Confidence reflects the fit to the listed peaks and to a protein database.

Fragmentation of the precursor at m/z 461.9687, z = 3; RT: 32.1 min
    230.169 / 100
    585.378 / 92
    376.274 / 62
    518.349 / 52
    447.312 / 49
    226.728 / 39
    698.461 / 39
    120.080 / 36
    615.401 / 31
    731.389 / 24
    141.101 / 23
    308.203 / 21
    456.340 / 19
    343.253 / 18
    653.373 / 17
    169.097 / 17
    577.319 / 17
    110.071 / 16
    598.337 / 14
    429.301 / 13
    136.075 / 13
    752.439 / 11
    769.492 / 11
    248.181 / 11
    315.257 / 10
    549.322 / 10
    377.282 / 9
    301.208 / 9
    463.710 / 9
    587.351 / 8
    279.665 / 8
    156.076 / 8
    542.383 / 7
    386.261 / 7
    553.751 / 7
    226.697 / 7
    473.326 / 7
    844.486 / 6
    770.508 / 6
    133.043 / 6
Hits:
#1 (+229.16)-ILEIAPAAK(+229.16) - firm, 99%
Modifications: a TMT 6/10/11-plex tag on the N-terminus and a TMT 6/10/11-plex tag on K9; Mass error: -4.3 ppm; Intensity explained: 66%; Bond coverage: 8 of 8; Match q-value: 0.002; Residues whose order the peaks leave open: none
Peak identities: 376.274 -> y1+; 447.312 -> y2+; 518.349 -> y3+; 615.401 -> y4+; 308.203 -> y4++; 343.253 -> b1+; 456.340 -> b2+; 585.378 -> b3+; 698.461 -> b4+; 769.492 -> b5+; 429.301 -> y2-H2O+; 315.257 -> a1+; 141.101 -> internal AP-CO; 169.097 -> internal AP; 230.169 -> whole tag; 377.282 -> y1+ isotope; 770.508 -> b5+ isotope

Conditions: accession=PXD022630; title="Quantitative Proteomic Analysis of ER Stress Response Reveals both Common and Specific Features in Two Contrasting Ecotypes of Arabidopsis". Species of origin: Arabidopsis thaliana. The sample: material: whole seedlings. The proteins were cleaved with trypsin. Fragment spectra were generated by HCD and measured on Q Exactive.